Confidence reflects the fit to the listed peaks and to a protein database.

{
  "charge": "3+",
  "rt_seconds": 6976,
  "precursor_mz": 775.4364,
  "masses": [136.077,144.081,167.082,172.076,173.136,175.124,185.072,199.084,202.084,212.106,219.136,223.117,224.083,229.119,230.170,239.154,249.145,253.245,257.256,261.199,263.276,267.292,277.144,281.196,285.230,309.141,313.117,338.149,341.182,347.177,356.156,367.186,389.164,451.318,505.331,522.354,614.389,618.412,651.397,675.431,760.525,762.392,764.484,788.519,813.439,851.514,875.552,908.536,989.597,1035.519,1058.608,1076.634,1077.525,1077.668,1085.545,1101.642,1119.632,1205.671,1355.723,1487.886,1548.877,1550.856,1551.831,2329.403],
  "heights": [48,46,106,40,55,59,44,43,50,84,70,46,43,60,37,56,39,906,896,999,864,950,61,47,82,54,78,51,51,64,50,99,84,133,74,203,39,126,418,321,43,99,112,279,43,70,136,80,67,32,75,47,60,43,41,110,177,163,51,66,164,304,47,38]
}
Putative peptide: [TMTpro]-SLLGLSNSEPNGSIEAK[TMTpro], high
PTMs: a TMTpro tag on the N-terminus and a TMTpro tag on K17; Molecular formula: C88[13C]14H172N22[15N]4O34; Precursor error: -0.3 ppm; Matched intensity: 26%; Backbone bonds with an ion: 14 of 16; Precursor neutral mass: 2323.287 Da; Stretches of unproven order: S1-L2, P10-N11
Assigned peaks: 356.156 is int PNGS, 451.318 is y1, 505.331 is b2, 522.354 is y2, 618.412 is b3, 651.397 is y3, 675.431 is b4, 760.525 is a5, 764.484 is y4, 788.519 is b5, 851.514 is y5, 875.552 is b6, 908.536 is y6, 989.597 is b7, 1058.608 is b8-H2O, 1076.634 is b8, 1119.632 is y8, 1205.671 is b9

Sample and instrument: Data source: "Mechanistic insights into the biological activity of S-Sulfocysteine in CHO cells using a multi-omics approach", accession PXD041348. Sample: Cricetulus griseus. Conditions of this sample: run type: fraction series; strain: CHO-K1 GS; material: cells; extract: tryptic peptides, high pH reversed-phase fraction; fraction: fraction 3. Digestion protease: trypsin. Instrument used: timsTOF Pro.